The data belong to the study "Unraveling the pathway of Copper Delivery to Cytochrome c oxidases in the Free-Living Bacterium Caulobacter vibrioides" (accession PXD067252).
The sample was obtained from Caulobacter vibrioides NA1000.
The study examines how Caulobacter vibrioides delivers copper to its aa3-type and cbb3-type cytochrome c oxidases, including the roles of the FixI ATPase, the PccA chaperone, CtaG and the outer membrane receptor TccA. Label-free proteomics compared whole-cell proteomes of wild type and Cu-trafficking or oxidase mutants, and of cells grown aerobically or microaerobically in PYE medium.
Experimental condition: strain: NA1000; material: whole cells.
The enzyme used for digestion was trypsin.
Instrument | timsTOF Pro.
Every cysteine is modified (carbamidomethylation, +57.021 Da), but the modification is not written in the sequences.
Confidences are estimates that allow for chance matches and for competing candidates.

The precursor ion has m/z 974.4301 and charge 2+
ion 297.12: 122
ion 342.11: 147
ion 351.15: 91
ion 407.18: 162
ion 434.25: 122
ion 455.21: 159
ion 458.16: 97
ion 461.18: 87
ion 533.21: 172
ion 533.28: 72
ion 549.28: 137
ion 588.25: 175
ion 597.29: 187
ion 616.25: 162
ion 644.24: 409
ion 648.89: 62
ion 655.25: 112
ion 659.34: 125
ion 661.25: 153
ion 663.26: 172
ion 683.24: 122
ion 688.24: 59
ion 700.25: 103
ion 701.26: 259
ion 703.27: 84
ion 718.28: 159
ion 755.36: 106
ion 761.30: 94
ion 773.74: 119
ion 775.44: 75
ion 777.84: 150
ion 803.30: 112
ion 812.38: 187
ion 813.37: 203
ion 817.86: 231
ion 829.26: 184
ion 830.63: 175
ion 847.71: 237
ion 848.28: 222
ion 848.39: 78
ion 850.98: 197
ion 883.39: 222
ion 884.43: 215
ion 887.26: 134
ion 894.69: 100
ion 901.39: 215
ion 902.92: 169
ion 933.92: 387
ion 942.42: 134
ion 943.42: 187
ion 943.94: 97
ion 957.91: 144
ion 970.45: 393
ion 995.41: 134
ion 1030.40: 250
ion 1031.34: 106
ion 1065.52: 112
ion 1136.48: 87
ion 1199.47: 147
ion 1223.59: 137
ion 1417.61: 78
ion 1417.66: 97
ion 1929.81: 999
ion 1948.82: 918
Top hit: QGQM[+15.9949]AEGM[+15.9949]LSAGGTDYTAK
P(correct): 0.90
Monoisotopic mass: 1946.8350 Da
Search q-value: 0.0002
Precursor neutral mass: 1946.846 Da
Residues whose order the peaks leave open: Q1-Q3, A5-E6, M8-L9, S10-A11, G13-T14, D15-K19
Explained peaks:
  297.12 b3-NH3
  461.18 b4
  597.29 y5
  644.24 b6-NH3
  661.25 b6
  701.26 b7-NH3
  718.28 b7
  755.36 y7
  812.38 y8
  817.86 y16++
  848.28 b8-NH3
  901.39 y18-H2O++
  942.42 precursor-CH4SO++
  970.45 y10
  1065.52 y11-H2O
  1136.48 b11
  1223.59 y13-CH4SO